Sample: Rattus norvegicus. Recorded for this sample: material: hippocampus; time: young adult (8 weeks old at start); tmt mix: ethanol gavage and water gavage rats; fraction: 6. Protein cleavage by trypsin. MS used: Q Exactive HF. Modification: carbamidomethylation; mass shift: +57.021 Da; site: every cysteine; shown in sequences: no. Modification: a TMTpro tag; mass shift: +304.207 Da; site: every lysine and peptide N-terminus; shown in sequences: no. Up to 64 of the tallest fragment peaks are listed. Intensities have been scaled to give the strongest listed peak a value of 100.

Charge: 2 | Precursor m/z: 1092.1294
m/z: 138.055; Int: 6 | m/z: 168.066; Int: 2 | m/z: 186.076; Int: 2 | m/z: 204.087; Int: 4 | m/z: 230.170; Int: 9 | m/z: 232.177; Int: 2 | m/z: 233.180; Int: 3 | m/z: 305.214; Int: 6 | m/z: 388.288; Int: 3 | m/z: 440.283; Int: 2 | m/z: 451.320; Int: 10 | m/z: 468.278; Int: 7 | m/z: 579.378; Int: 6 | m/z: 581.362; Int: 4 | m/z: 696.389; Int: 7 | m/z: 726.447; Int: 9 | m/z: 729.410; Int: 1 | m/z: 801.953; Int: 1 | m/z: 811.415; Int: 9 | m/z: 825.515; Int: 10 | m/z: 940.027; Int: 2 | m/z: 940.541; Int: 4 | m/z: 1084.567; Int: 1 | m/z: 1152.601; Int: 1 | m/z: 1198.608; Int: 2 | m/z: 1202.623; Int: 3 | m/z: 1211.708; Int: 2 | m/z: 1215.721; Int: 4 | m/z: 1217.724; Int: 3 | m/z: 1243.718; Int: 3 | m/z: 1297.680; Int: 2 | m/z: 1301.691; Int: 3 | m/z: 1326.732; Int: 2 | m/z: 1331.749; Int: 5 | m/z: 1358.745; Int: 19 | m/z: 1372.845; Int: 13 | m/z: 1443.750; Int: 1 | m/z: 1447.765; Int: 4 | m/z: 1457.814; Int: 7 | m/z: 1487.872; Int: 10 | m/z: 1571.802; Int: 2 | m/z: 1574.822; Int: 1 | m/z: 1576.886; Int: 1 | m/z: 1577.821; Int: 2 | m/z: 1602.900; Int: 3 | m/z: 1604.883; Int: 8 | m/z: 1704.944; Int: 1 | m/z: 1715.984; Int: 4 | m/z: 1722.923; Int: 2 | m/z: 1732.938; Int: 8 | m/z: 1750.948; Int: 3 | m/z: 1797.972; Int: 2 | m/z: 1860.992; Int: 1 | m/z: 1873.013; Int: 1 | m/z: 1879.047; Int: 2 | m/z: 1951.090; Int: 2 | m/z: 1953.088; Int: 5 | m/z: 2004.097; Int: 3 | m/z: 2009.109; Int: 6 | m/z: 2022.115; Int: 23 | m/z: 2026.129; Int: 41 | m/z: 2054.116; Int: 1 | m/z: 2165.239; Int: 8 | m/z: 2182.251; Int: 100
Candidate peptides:
* YIDDKDVFQK (prob. 0.99)
Molecular formula: C82[13C]21H162N16[15N]6O28 | Calculated monoisotopic mass: 2182.2456 Da | Mass error: -0.6 ppm
Explained peaks: y1 at 451.320; y2 at 579.378; y3 at 726.447; y4 at 825.515; y5 at 940.541; y6 at 1372.845; y7 at 1487.872; y8 at 1602.900; y8^2 at 801.953; y9 at 1715.984; b1 at 468.278; b2 at 581.362; b3 at 696.389; b4 at 811.415; b5 at 1243.718; b6 at 1358.745; b7 at 1457.814; b7^2 at 729.410; b8 at 1604.883; b9 at 1732.938; a1 at 440.283; a5 at 1215.721; a8 at 1576.886; a9 at 1704.944; tag ion at 305.214